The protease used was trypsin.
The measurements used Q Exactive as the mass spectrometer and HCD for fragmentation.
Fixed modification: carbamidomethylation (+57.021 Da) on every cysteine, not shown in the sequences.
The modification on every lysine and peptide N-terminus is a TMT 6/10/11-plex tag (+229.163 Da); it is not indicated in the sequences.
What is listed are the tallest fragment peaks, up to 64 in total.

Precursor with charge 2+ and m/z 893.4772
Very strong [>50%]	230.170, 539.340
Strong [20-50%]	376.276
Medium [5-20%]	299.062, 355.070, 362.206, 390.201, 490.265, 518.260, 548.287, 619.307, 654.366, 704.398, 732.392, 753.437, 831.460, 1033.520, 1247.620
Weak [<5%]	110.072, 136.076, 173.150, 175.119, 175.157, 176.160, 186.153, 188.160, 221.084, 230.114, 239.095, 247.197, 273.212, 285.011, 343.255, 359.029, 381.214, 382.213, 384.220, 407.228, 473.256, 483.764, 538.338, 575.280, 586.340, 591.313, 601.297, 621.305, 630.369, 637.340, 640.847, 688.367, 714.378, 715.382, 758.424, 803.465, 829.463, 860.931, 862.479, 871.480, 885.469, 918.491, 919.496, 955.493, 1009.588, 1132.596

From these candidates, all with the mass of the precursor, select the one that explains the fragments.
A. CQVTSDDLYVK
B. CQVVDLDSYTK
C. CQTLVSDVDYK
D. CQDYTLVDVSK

C - CQTLVSDVDYK. b and y ions matched: 3 for A, 3 for B, 14 for C and 3 for D.

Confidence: high, 99%
Interpreted peaks: 136.08 = imm Y, 230.11 = internal QT, 230.17 = cleaved tag, 362.21 = a(1), 376.28 = y(1), 390.20 = b(1), 490.27 = a(2), 518.26 = b(2), 539.34 = y(2), 591.31 = a(3), 601.30 = b(3)-H2O, 619.31 = b(3), 637.34 = y(3)-NH3, 654.37 = y(3), 704.40 = a(4), 714.38 = b(4)-H2O, 732.39 = b(4), 753.44 = y(4), 803.47 = a(5), 831.46 = b(5), 918.49 = b(6), 919.50 = b(6) M+1, 955.49 = y(6), 1033.52 = b(7), 1132.60 = b(8), 1247.62 = b(9)